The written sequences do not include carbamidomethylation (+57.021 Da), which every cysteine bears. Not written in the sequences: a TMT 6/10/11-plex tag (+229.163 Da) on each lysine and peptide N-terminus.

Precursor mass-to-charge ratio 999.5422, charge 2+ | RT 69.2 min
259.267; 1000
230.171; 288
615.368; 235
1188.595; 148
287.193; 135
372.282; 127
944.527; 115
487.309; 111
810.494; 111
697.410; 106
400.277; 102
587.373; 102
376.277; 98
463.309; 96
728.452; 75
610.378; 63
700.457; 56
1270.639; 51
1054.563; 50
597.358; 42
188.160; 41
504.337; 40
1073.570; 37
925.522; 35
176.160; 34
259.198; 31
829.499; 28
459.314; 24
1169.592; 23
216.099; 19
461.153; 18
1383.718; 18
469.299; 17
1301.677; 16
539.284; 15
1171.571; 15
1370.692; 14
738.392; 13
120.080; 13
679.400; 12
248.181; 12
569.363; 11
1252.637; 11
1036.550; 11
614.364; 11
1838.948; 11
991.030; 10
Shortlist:
#1 GISQITDEDISFSK (99%)
PTMs: only the fixed ones
Monoisotopic mass: 1997.0723 Da
Precursor error: -1.2 ppm
Explained intensity: 67%
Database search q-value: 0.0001
Protein match: Homoserine dehydrogenase (hom, P19582)
Protein's organism: Bacillus subtilis
Observed mass: 1997.070 Da
Peak assignments: 230.171 -> cleaved tag, 615.368 -> b4, 1188.595 -> b9, 287.193 -> b1, 372.282 -> a2, 944.527 -> b7, 487.309 -> b3, 810.494 -> y5, 697.410 -> y4, 400.277 -> b2, 587.373 -> a4, 376.277 -> y1, 463.309 -> y2, 728.452 -> b5, 610.378 -> y3, 700.457 -> a5, 1270.639 -> y9, 1054.563 -> y7, 597.358 -> b4-18, 1073.570 -> b8, 925.522 -> y6, 259.198 -> a1, 829.499 -> b6, 459.314 -> a3, 1169.592 -> y8, 216.099 -> int SQ, 461.153 -> int TDED, 1383.718 -> y10, 469.299 -> b3-18, 1301.677 -> b10, 1171.571 -> b9-17, 1370.692 -> b11-18, 120.080 -> imm F, 679.400 -> y4-18, 1252.637 -> y9-18, 1036.550 -> y7-18, 991.030 -> p-17(2+)

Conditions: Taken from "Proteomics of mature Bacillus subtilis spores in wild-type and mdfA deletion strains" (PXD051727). This one is from Bacillus subtilis PY79. Conditions of this sample: strain: PY79; material: mature spores; extract: high pH reversed-phase peptide fraction; fraction: 4. Digested with trypsin. Run on Orbitrap Fusion.